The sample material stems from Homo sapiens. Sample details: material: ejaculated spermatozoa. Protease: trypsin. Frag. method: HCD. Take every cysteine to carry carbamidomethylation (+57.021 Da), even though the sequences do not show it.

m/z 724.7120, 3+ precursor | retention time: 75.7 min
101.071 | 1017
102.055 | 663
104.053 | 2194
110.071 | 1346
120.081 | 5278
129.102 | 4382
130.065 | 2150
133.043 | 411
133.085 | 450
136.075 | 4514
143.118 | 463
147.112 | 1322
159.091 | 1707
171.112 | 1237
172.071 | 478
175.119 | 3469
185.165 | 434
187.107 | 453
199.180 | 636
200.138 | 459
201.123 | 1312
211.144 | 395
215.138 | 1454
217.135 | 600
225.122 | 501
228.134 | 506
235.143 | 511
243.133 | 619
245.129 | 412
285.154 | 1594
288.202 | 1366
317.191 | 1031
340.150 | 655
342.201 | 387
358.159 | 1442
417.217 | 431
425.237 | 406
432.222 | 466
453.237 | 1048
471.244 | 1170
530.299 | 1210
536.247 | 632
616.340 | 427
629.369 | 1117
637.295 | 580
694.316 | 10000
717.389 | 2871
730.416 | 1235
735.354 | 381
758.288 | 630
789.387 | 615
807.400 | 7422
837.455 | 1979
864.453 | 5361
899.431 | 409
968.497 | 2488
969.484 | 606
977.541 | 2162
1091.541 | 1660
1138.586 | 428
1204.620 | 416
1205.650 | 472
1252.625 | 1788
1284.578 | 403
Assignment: KYLSTMLMLGNILGTTMER
Probability: 99%
Competing matches: nothing close
Theoretical neutral mass: 2171.1153 Da
Share of listed intensity explained: 48%
Protein match: Spermatogenesis-associated protein 31H1 (SPATA31H1, Q68DN1)
Species: Homo sapiens
Measured neutral mass: 2171.114 Da
Ion assignments:
m/z 175.119: y1
m/z 536.247: y4
m/z 637.295: y5
m/z 694.316: y6
m/z 807.400: y7
m/z 1091.541: y10
m/z 1204.620: y11
m/z 837.455: b7
m/z 968.497: b8
m/z 1138.586: b10
m/z 1252.625: b11
m/z 789.387: y7-H2O
m/z 143.118: LG-CO internal
m/z 171.112: LG internal
m/z 172.071: GN internal
m/z 200.138: NI-CO internal
m/z 201.123: LS internal
m/z 217.135: ML-CO internal
m/z 228.134: NI internal
m/z 245.129: ML internal
m/z 285.154: LGN internal
m/z 102.055: E immonium
m/z 104.053: M immonium
m/z 136.075: Y immonium